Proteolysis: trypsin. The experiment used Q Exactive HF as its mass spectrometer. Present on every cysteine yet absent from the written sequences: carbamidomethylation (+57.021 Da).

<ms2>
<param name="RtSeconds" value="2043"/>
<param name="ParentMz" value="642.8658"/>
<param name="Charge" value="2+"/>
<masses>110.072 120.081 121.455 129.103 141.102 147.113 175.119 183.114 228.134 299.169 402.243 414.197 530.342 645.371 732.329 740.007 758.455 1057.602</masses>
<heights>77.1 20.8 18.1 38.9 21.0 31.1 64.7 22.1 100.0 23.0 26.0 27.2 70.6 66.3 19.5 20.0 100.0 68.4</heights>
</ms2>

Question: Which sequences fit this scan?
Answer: LNADIIDKGVAR
Confidence: 99%

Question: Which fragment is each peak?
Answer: 228.13 (b2), 758.46 (y7), 530.34 (y5), 1057.60 (y10), 645.37 (y6), 175.12 (y1), 414.20 (b4), 402.24 (y4), 299.17 (b3)

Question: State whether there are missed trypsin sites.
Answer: Cleavage did not occur after K8; the total is 1.